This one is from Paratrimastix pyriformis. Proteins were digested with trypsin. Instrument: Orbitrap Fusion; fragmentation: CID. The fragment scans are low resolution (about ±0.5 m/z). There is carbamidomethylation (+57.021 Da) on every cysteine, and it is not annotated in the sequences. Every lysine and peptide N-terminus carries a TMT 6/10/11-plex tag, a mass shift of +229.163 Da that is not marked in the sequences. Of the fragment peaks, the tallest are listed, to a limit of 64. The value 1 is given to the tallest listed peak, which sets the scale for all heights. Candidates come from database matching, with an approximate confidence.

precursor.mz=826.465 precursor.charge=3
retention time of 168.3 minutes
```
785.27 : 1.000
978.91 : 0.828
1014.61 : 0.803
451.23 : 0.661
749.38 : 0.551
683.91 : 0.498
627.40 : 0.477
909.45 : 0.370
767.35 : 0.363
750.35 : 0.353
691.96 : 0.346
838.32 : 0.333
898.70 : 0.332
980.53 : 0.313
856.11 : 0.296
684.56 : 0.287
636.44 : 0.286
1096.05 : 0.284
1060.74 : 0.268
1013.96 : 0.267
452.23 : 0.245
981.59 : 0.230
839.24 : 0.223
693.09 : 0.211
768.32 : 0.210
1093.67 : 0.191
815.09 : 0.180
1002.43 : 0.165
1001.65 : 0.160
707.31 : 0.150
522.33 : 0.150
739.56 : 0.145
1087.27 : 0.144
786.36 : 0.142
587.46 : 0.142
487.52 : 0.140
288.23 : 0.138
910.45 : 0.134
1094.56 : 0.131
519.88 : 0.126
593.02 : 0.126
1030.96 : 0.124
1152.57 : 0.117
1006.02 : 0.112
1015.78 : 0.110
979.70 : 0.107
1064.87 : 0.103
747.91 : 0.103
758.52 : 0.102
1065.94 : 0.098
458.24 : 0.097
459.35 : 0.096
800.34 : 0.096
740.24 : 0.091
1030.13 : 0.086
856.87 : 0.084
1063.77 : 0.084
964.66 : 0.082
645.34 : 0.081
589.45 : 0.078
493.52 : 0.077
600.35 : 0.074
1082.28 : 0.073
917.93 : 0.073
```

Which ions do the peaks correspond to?
* 288.23 = y2+
* 451.23 = y3+
* 452.23 = y3+ iso1
* 493.52 = b8++
* 522.33 = y4+
* 600.35 = b4+
* 627.40 = b11-H2O++
* 683.91 = b12-H2O++
* 749.38 = b13++ or y6-H2O+
* 767.35 = y6+
* 768.32 = y6+ iso1
* 785.27 = b14++ or b6+
* 838.32 = y7+
* 839.24 = y7+ iso1
* 856.11 = b16++
* 898.70 = b7+
* 909.45 = y8+
* 910.45 = y8+ iso1
* 978.91 = b18++
* 980.53 = y9+
* 981.59 = y9+ iso1
* 1013.96 = b19++
* 1093.67 = y10+
* 1094.56 = y10+ iso1
* 1096.05 = b20++
* 1152.57 = b21++

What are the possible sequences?
ASVLGQLSAQSILAAANMAYLR
How sure: almost certain, 99%

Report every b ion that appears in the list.
b4, b7, b8, b16, b18, b19, b20 and b21.

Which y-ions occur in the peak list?
y2, y3, y4, y6, y7, y8, y9 and y10.

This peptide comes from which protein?
CUB domain-containing protein (PAPYR_7371, A0ABQ8UIG3), residues 795 to 816.